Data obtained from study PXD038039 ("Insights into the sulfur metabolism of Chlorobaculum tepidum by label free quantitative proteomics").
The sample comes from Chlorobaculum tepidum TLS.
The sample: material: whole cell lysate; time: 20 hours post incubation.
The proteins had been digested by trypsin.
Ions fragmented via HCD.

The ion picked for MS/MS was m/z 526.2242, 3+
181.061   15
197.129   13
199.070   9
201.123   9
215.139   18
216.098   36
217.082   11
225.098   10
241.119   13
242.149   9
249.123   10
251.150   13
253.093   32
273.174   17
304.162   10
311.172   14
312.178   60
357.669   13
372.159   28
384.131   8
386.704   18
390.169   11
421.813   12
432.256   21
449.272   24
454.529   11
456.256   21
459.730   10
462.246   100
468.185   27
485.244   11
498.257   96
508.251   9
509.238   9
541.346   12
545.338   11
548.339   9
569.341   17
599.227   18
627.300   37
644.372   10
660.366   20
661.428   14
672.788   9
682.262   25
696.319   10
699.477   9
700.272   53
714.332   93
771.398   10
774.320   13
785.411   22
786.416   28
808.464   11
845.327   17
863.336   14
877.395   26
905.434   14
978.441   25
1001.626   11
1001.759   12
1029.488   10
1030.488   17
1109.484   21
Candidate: SQDHMTYSEWHR, probability 99%
PTMs: none | Chemical formula: C67H93N21O22S | Calculated monoisotopic mass: 1575.6525 Da | Protein: Zeta-carotene desaturase (CT1414, Q8KCK1) | Residues: 142-153 | Organism: Chlorobaculum tepidum | Measured neutral mass: 1575.651 Da
Explained peaks: 199.07: b2-17, 216.10: b2, 217.08: int(SE), 225.10: int(DH-28), 241.12: y3-17^2, 253.09: int(DH), 312.18: y2, 357.67: y5^2, 384.13: int(DHM), 454.53: y10^3, 468.19: b4, 498.26: y3, 599.23: b5, 627.30: y4, 682.26: b6-18, 696.32: y5-18, 700.27: b6, 714.33: y5, 845.33: b7-18, 863.34: b7, 877.40: y6, 978.44: y7, 1109.48: y8
Likely co-fragmented peptide: VREAITDEDLKER (3+, m/z 525.28): 304.16: y2, 432.26: y3, 456.26: b4, 545.34: y4, 569.34: b5, 660.37: y5, 785.41: b7, 1029.49: b9